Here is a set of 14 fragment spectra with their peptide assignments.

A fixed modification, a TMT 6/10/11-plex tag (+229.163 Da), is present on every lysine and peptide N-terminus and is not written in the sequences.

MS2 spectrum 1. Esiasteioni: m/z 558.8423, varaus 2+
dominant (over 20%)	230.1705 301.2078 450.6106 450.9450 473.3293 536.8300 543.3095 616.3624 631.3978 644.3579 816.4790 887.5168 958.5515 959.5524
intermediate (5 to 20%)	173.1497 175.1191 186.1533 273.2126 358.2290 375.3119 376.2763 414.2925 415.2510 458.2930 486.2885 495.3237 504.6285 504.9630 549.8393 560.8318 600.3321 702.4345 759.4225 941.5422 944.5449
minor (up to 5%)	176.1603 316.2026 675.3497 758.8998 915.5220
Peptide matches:
1. AGGAGTPK (prob. 0.99)
Elemental formula: C43[13C]8H87N11[15N]2O14; Calculated mass: 1115.6705 Da; Precursor error: -0.4 ppm
Fragment assignments:
- y1, 376.2763
- y2, 473.3293
- y4, 631.3978
- y4++, 316.2026
- y5, 702.4345
- y7, 816.4790
- b1, 301.2078
- b2, 358.2290
- b3, 415.2510
- b4, 486.2885
- b5, 543.3095
- b6, 644.3579
- a1, 273.2126
- a4, 458.2930
- a6, 616.3624
- p-H2O++, 549.8393
- whole tag, 230.1705

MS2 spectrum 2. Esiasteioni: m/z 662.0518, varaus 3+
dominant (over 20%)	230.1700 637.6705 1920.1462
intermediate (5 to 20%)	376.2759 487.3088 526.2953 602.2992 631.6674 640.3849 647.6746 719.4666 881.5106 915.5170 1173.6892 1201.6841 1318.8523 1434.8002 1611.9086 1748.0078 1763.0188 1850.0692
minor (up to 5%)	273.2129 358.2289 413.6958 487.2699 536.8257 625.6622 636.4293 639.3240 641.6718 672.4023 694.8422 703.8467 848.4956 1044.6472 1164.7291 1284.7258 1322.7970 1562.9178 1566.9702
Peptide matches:
1. QEDKLEM[+15.9949]LFK (prob. 0.90)
Elemental formula: C81[13C]12H153N16[15N]3O25S; Calculated mass: 1983.1319 Da; Precursor error: +0.8 ppm; From protein: SEC24 homolog C, COPII coat complex component (SEC24C, A0A8P0NGQ2)
Fragment assignments:
- y1, 376.2759
- y3, 636.4293
- b1, 358.2289
- b2, 487.2699
- b3, 602.2992
- b5++, 536.8257
- b6, 1201.6841
- y4-CH4SO, 719.4666
- y7-CH4SO, 1318.8523
- y9-CH4SO, 1562.9178
- b7-CH4SO, 1284.7258
- a6, 1173.6892
- whole tag, 230.1700

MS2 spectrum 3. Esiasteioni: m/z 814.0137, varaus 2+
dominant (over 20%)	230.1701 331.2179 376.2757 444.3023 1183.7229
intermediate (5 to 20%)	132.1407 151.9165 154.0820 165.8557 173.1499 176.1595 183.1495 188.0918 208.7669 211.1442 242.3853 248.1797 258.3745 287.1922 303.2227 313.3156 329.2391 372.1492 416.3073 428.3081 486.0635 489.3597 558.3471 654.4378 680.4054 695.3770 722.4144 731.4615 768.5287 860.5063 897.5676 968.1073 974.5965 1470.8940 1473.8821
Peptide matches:
1. TLPLLENQIK (prob. 0.99)
Elemental formula: C69[13C]8H133N15[15N]2O20; Calculated mass: 1626.0122 Da; Precursor error: +0.4 ppm; From protein: Interferon-induced GTP-binding protein Mx1 (MX1, Q9N0Y3)
Fragment assignments:
- y1, 376.2757
- y2, 489.3597
- y4, 731.4615
- y5, 860.5063
- y8, 1183.7229
- b1, 331.2179
- b2, 444.3023
- b4, 654.4378
- a1, 303.2227
- a2, 416.3073
- int LP-CO, 183.1495
- int LP, 211.1442
- int ENQ, 372.1492
- int PLLENQ, 695.3770
- whole tag, 230.1701

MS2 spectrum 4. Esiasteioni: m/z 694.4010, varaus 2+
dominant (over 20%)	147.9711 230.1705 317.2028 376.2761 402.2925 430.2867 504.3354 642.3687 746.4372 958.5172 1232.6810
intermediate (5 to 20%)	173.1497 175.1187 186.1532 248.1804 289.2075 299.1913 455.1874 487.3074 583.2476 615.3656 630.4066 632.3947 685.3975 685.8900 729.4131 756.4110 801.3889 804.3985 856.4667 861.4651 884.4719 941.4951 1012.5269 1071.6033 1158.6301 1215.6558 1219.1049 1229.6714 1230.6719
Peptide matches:
1. SLPDNQQK (prob. 0.99)
Elemental formula: C54[13C]8H104N14[15N]2O19; Calculated mass: 1386.7873 Da; Precursor error: +0.1 ppm; From protein: Carnosine N-methyltransferase (CARNMT1, A0A8C0LSZ1)
Fragment assignments:
- y1, 376.2761
- y2, 504.3354
- y3, 632.3947
- y4, 746.4372
- y5, 861.4651
- y6, 958.5172
- y7, 1071.6033
- b1, 317.2028
- b2, 430.2867
- b4, 642.3687
- b5, 756.4110
- b6, 884.4719
- b7, 1012.5269
- y2-NH3, 487.3074
- y3-NH3, 615.3656
- y4-NH3, 729.4131
- y6-NH3, 941.4951
- a1, 289.2075
- a2, 402.2925
- p-H2O++, 685.3975
- p-NH3++, 685.8900
- int PDNQ, 455.1874
- int PDNQQ, 583.2476
- whole tag, 230.1705

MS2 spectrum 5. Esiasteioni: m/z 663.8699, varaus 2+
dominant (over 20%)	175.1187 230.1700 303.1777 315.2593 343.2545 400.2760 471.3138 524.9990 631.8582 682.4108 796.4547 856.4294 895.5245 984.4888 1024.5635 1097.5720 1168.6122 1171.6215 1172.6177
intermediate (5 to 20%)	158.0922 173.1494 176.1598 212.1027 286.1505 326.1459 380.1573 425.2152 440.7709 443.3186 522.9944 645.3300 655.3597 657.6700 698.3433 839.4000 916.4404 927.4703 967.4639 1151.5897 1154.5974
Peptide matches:
1. IGAPNNVEQR (prob. 0.99)
Elemental formula: C53[13C]4H96N17[15N]O18; Calculated mass: 1325.7255 Da; Precursor error: -0.2 ppm
Fragment assignments:
- y1, 175.1187
- y2, 303.1777
- y5, 645.3300
- y7, 856.4294
- y8, 927.4703
- y9, 984.4888
- b1, 343.2545
- b2, 400.2760
- b3, 471.3138
- b5, 682.4108
- b6, 796.4547
- b7, 895.5245
- b8, 1024.5635
- y1-NH3, 158.0922
- y2-NH3, 286.1505
- y7-NH3, 839.4000
- y9-NH3, 967.4639
- a1, 315.2593
- a3, 443.3186
- p-NH3++, 655.3597
- int PN, 212.1027
- int PNN, 326.1459
- int PNNV, 425.2152
- whole tag, 230.1700

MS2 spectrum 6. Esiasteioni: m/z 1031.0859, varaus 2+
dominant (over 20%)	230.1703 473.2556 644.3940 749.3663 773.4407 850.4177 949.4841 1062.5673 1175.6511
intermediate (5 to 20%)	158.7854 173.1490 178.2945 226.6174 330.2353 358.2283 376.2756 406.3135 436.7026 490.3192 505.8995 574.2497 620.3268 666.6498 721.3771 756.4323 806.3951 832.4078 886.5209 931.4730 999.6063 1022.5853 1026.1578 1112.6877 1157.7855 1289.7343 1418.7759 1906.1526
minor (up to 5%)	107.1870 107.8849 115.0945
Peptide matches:
1. QDFETVLLLEPGNK (prob. 0.99)
Elemental formula: C88[13C]8H155N19[15N]2O28; Calculated mass: 2060.1560 Da; Precursor error: +0.6 ppm; From protein: RNA polymerase II-associated protein 3 (RPAP3, A0A8C0PDU0)
Fragment assignments:
- y1, 376.2756
- y2, 490.3192
- y4, 644.3940
- y5, 773.4407
- y6, 886.5209
- y7, 999.6063
- y8, 1112.6877
- b1, 358.2283
- b2, 473.2556
- b3, 620.3268
- b4, 749.3663
- b5, 850.4177
- b6, 949.4841
- b7, 1062.5673
- b8, 1175.6511
- b5-H2O, 832.4078
- b6-H2O, 931.4730
- a1, 330.2353
- a4, 721.3771
- whole tag, 230.1703

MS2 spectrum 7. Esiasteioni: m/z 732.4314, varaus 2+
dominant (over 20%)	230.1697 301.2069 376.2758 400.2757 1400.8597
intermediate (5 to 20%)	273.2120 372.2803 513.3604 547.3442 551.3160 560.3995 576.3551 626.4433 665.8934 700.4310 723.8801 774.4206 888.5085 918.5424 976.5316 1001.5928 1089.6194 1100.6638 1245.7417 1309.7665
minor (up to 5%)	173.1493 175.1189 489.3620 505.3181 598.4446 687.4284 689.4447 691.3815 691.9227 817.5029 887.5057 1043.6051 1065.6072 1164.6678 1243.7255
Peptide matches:
1. AVLLM[+15.9949]DAEK (prob. 0.99)
Elemental formula: C59[13C]8H116N12[15N]2O19S; Calculated mass: 1462.8471 Da; Precursor error: +0.8 ppm
Fragment assignments:
- y1, 376.2758
- y2, 505.3181
- y3, 576.3551
- y4, 691.3815
- b1, 301.2069
- b2, 400.2757
- b3, 513.3604
- b4, 626.4433
- b6, 888.5085
- y5-CH4SO, 774.4206
- y6-CH4SO, 887.5057
- a1, 273.2120
- a2, 372.2803
- a4, 598.4446
- p-CH4SO++, 700.4310
- whole tag, 230.1697

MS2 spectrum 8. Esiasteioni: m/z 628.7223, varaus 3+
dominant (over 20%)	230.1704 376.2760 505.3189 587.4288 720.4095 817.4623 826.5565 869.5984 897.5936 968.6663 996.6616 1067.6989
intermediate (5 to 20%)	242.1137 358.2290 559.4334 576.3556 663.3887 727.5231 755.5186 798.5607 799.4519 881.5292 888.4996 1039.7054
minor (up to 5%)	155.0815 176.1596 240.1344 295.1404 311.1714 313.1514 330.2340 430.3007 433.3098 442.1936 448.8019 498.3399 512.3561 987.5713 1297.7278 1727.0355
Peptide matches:
1. KPAAAVAPGSAEK (prob. 0.99)
Elemental formula: C76[13C]12H149N18[15N]3O23; Calculated mass: 1883.1449 Da; Precursor error: +0.1 ppm; From protein: Serpin H1 (SERPINH1, C7C419)
Fragment assignments:
- y1, 376.2760
- y2, 505.3189
- y3, 576.3556
- y4, 663.3887
- y5, 720.4095
- y6, 817.4623
- y7, 888.4996
- y8, 987.5713
- y12, 1297.7278
- b1, 587.4288
- b3, 755.5186
- b4, 826.5565
- b5, 897.5936
- b6, 996.6616
- b7, 1067.6989
- y6-H2O, 799.4519
- a1, 559.4334
- a3, 727.5231
- a4, 798.5607
- a5, 869.5984
- a6, 968.6663
- a7, 1039.7054
- int PG, 155.0815
- int PAA, 240.1344
- int PGS, 242.1137
- int PAAA, 311.1714
- int APGS, 313.1514
- int PGSAE, 442.1936
- whole tag, 230.1704

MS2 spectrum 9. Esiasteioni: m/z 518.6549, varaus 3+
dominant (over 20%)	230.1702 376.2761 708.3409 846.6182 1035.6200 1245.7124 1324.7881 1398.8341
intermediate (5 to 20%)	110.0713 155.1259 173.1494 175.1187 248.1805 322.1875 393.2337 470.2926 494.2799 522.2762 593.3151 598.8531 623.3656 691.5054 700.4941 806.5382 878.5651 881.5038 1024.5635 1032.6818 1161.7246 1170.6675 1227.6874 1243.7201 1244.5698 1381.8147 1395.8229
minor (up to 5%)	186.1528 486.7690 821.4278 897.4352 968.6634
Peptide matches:
1. YEADLKK (prob. 0.99)
Elemental formula: C63[13C]12H123N12[15N]3O19; Calculated mass: 1552.9433 Da; Precursor error: -0.3 ppm; From protein: CCR4-NOT transcription complex subunit 3 (CNOT3, A0A8C0M1P4)
Fragment assignments:
- y1, 376.2761
- y3, 846.6182
- y5, 1032.6818
- y6, 1161.7246
- b1, 393.2337
- b2, 522.2762
- b3, 593.3151
- b4, 708.3409
- b5, 821.4278
- a2, 494.2799
- whole tag, 230.1702

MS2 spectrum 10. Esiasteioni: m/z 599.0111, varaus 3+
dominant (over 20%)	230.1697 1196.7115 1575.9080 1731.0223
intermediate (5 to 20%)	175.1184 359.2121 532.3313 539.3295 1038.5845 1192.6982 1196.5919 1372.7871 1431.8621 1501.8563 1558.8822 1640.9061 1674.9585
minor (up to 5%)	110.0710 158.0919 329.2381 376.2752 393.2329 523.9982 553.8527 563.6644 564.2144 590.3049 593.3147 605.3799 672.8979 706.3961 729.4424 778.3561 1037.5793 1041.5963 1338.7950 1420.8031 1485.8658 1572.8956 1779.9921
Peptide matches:
1. YEALKEPM[+15.9949]IAR (prob. 0.90)
Elemental formula: C75[13C]8H137N17[15N]2O22S; Calculated mass: 1794.0115 Da; Precursor error: -0.0 ppm
Fragment assignments:
- y1, 175.1184
- b1, 393.2329
- b3, 593.3147
- b4, 706.3961
- b5++, 532.3313
- b6, 1192.6982
- y1-NH3, 158.0919
- y5-CH4SO, 539.3295
- y10-CH4SO, 1338.7950
- b8-CH4SO, 1372.7871
- b9-CH4SO, 1485.8658
- whole tag, 230.1697

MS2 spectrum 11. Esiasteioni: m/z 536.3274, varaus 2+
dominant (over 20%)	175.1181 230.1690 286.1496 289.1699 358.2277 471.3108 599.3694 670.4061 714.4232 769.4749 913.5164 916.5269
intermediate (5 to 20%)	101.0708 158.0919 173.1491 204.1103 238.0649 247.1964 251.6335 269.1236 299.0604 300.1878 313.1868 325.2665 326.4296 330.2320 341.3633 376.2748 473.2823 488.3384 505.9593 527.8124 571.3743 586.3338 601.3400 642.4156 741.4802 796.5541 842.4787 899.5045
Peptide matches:
1. QLQAVQR (prob. 0.98)
Elemental formula: C43[13C]4H83N14[15N]O13; Calculated mass: 1070.6399 Da; Precursor error: +0.3 ppm; From protein: Serine/threonine-protein kinase TAO2 (TAOK2, A0A8C0SSN4)
Fragment assignments:
- y1, 175.1181
- y4, 473.2823
- y5, 601.3400
- y6, 714.4232
- b1, 358.2277
- b2, 471.3108
- b3, 599.3694
- b4, 670.4061
- b5, 769.4749
- y1-NH3, 158.0919
- y2-NH3, 286.1496
- a1, 330.2320
- a3, 571.3743
- a4, 642.4156
- a5, 741.4802
- p-NH3++, 527.8124
- int LQA, 313.1868
- imm Q, 101.0708
- whole tag, 230.1690

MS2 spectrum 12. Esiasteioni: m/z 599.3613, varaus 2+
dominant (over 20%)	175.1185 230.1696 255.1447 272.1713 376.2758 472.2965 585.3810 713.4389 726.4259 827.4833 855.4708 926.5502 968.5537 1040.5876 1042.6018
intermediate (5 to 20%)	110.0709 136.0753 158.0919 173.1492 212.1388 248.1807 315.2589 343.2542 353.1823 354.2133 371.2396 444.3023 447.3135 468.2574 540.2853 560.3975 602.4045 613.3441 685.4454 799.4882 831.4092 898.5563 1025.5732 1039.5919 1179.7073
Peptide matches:
1. LELQNVPR (prob. 0.99)
Elemental formula: C50[13C]4H93N14[15N]O15; Calculated mass: 1196.7080 Da; Precursor error: +0.0 ppm; From protein: tRNA (uracil-5-)-methyltransferase homolog A (TRMT2A, A0A8P0NG25)
Fragment assignments:
- y1, 175.1185
- y2, 272.1713
- y3, 371.2396
- y5, 613.3441
- y6, 726.4259
- y7, 855.4708
- b1, 343.2542
- b2, 472.2965
- b3, 585.3810
- b4, 713.4389
- b5, 827.4833
- b6, 926.5502
- y1-NH3, 158.0919
- y2-NH3, 255.1447
- y3-NH3, 354.2133
- y4-NH3, 468.2574
- a1, 315.2589
- a2, 444.3023
- a4, 685.4454
- a5, 799.4882
- a6, 898.5563
- whole tag, 230.1696

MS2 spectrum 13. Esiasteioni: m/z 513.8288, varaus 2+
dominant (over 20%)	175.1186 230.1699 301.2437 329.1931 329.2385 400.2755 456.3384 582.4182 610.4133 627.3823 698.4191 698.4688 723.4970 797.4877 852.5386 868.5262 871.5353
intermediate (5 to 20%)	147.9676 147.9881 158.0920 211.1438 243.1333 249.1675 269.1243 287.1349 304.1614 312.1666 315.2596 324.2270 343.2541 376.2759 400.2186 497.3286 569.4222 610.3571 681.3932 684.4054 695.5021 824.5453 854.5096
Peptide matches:
1. VAPLLER (prob. 0.99)
Elemental formula: C44[13C]4H84N11[15N]O12; Calculated mass: 1025.6436 Da; Precursor error: -0.6 ppm; From protein: Plectin (PLEC, A0A8I3N0L9)
Fragment assignments:
- y1, 175.1186
- y2, 304.1614
- y5, 627.3823
- y6, 698.4191
- b1, 329.2385
- b2, 400.2755
- b3, 497.3286
- b4, 610.4133
- b5, 723.4970
- b6, 852.5386
- y1-NH3, 158.0920
- y2-NH3, 287.1349
- y3-NH3, 400.2186
- y5-NH3, 610.3571
- y6-NH3, 681.3932
- a1, 301.2437
- a4, 582.4182
- a5, 695.5021
- a6, 824.5453
- int PL, 211.1438
- int LE, 243.1333
- int PLL, 324.2270
- whole tag, 230.1699

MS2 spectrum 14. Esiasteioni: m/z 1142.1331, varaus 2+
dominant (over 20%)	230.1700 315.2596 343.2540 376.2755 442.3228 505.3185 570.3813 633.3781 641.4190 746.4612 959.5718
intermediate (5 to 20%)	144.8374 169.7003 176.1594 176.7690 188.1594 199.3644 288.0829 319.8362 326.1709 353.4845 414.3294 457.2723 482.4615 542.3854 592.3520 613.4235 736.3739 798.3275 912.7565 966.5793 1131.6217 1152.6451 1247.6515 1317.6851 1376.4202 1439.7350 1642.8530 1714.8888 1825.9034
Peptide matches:
1. LVQAPLDADGDNVLQEK (prob. 0.99)
Elemental formula: C94[13C]8H169N23[15N]2O33; Calculated mass: 2282.2524 Da; Precursor error: -0.3 ppm; From protein: Kinesin-like protein (KIF23, A0A8C0YX46)
Fragment assignments:
- y1, 376.2755
- y2, 505.3185
- y3, 633.3781
- y4, 746.4612
- y6, 959.5718
- y8, 1131.6217
- y10, 1317.6851
- y13, 1642.8530
- b1, 343.2540
- b2, 442.3228
- b3, 570.3813
- b4, 641.4190
- b7, 966.5793
- b9, 1152.6451
- a1, 315.2596
- a2, 414.3294
- a3, 542.3854
- a4, 613.4235
- int DGD, 288.0829
- int PLD, 326.1709
- whole tag, 230.1700

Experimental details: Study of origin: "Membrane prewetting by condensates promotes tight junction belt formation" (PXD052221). Material from Canis lupus familiaris was analysed. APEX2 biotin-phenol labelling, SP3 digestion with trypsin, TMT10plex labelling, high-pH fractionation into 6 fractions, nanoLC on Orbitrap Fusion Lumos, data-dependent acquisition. The sample was digested using trypsin. Acquisition was done on Orbitrap Fusion Lumos.